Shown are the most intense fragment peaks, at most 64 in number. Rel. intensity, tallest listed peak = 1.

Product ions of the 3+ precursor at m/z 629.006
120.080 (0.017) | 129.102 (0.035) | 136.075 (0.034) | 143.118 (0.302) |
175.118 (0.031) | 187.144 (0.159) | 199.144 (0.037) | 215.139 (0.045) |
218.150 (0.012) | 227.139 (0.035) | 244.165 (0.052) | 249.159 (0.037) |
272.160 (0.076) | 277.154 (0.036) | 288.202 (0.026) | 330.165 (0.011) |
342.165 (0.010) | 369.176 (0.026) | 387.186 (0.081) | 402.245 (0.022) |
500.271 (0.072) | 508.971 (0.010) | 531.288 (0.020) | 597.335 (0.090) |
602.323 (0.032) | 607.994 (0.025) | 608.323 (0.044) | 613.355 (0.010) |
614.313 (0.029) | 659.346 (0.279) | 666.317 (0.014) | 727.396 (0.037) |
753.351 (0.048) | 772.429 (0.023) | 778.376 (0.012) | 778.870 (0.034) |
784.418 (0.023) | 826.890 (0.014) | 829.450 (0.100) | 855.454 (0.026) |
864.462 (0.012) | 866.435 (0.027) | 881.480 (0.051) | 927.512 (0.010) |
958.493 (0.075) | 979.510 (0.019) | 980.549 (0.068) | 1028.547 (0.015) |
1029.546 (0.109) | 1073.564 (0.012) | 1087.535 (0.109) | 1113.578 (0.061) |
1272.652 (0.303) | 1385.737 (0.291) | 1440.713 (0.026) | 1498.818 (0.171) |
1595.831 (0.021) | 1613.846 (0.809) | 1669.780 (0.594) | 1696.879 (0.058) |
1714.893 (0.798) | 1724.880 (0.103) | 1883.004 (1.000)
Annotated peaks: a1 143.118, y1 175.118, a2 244.165, b2 272.160, y2 288.202, internal TDI 330.165, b3-18 369.176, b3 387.186, y3 402.245, b4 500.271, y4 531.288, y5 602.323, y11(2+) 608.323, b5 613.355, y6 659.346, y7 772.429, y8 829.450, b8 927.512, y9 958.493, y10 1087.535, b10 1113.578, y12 1272.652, y13 1385.737, y14 1498.818, y15-18 1595.831, y15 1613.846, y16-18 1696.879, y16 1714.893
Candidate peptides:
1. (+57.02)-ITDIIGKEEGLGAENLR: fair, 75%
2. ITD(+57.02)IIGKEEGLGAENLR: speculative, 10%
The fragments leave the site open.
Protein: Acetyl-CoA carboxylase 1 (Acaca, Q5SWU9) | Location: 1781-1797 | Organism: Mus musculus

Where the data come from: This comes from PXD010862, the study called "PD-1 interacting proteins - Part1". Biological source: Mus musculus. The sample: material: CD4+ effector T cells; extract: Strep-Tactin affinity purification of PD-1 complexes. Digestion of the proteins employed trypsin. Recorded on Orbitrap Fusion Lumos. The peak lists were processed by MaxQuant, which moves fragments of known charge to their 1+ m/z.